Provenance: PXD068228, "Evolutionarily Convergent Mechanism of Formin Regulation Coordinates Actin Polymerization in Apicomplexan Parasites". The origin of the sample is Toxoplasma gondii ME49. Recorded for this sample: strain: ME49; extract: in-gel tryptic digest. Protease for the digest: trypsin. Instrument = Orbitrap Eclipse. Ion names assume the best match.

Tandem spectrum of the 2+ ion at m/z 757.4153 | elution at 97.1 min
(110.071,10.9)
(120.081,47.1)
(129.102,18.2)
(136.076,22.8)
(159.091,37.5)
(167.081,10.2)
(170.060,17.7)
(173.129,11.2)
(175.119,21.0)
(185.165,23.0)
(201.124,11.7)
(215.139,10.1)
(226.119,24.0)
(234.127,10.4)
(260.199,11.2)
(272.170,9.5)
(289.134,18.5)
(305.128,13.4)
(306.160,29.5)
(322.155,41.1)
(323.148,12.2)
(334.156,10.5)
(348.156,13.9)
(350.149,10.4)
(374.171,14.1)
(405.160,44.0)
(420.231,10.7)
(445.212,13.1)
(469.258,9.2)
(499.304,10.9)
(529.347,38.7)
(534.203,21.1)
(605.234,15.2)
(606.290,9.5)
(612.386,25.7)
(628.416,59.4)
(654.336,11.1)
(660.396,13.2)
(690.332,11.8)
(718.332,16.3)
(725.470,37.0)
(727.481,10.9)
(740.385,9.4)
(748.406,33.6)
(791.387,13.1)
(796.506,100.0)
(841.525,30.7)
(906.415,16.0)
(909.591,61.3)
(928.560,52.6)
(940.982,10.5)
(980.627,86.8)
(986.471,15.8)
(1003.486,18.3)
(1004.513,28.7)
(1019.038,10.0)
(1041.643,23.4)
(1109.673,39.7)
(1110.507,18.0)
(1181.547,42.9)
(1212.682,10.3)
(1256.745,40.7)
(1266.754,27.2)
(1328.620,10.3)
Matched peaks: 175.119 y(1) +R; 272.170 y(2) +P; 499.304 y(4) +NL; 612.386 y(5) +I; 725.470 y(6) +I; 796.506 y(7) +A; 909.591 y(8) +I; 980.627 y(9) +A; 1109.673 y(10) +E; 1256.745 y(11) +F; 405.160 b(3) +C[+57.0215]PF; 534.203 b(4) +E; 605.234 b(5) +A; 718.332 b(6) +I; 690.332 a(6); 748.406 precursor-H2O++; 348.156 int. FEA; 374.171 int. PFE; 445.212 int. PFEA; 120.081 imm(F)
Assignment: C[+57.0215]PFEAIAIINLPR
Match confidence: 99%
Molecular formula: C69H112N18O18S | Error: +2.5 ppm | Matched intensity: 44% | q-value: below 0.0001 | Organism: Toxoplasma gondii | Precursor neutral mass: 1512.816 Da
Probable second peptide in the scan: WYAFIHGQPQISNVVAVALR (3+), giving 350.149 b(2); 529.347 y(5); 628.416 y(6); 727.481 y(7); 841.525 y(8); 928.560 y(9); 1003.486 b(8); 1041.643 y(10); 1266.754 y(12)